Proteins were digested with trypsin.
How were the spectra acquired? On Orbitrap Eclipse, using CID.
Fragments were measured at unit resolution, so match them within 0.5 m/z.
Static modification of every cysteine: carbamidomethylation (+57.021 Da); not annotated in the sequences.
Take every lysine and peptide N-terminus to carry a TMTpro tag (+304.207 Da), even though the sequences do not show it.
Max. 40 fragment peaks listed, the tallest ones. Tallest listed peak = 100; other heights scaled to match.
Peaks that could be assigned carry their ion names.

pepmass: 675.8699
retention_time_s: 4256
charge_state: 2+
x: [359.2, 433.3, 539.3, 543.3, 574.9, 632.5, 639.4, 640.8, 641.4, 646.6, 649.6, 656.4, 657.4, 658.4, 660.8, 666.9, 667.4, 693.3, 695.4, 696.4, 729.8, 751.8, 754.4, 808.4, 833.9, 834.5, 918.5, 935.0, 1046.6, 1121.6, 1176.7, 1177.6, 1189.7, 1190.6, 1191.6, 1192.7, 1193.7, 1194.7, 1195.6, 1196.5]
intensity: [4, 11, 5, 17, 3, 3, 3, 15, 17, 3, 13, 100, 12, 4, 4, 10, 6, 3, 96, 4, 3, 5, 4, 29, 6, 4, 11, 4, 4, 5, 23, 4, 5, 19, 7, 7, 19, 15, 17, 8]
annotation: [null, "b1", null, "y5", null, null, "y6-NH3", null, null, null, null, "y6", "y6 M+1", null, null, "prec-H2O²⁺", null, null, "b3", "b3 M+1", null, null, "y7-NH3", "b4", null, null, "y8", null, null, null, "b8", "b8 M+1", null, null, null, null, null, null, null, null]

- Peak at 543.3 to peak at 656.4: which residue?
  The observed gap, 113.1, agrees with the residue mass of leucine or isoleucine (L/I), 113.1.

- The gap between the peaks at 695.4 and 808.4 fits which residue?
  The spacing of 113.0 matches leucine or isoleucine (L/I), whose residue mass is 113.1.

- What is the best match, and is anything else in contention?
  QFDIPGVDR, confident, 99%

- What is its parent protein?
  NADH dehydrogenase (KY5_0937, A0A291Q392), residues 116 to 124.

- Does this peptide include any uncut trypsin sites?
  None.